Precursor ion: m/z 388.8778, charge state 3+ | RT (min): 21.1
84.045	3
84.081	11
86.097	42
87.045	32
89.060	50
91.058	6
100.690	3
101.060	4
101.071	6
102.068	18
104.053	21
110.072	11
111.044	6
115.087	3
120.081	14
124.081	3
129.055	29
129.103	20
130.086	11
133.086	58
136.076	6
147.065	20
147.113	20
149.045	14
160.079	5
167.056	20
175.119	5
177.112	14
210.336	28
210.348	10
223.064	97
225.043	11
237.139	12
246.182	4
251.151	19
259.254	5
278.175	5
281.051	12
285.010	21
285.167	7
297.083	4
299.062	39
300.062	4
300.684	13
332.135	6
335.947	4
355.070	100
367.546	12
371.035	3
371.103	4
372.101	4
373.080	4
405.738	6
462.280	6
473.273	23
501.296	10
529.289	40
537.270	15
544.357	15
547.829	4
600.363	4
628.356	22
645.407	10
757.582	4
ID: GARPFVM(ox)GSVK
Conf.: firm
Modifications: oxidation on M7
Precursor error: -0.5 ppm
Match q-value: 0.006
Protein's organism: Cupriavidus necator
Measured neutral mass: 1163.612 Da
Ions assigned:
y1 147.113
y2 246.182
y5 537.270
b3 285.167
b5 529.289
b6 628.356
y1-18 129.103
y1-17 130.086
y5-64 473.273
a2 101.071
a5 501.296
a6 600.363
prec-64^3 367.546
immonium K-17 84.081
immonium M 104.053
immonium F 120.081

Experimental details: The sample analysed here came from Cupriavidus necator H16. Recorded for this sample: strain: H16 (DSM 428); genome: GCA_000009285.2; material: whole cells; setting: chemostat steady state; medium: minimal medium, ammonium limitation (fructose carbon source); dilution rate: 0.25 per hour. The peptides come from proteins digested with trypsin. Instrument: Q Exactive HF, HCD.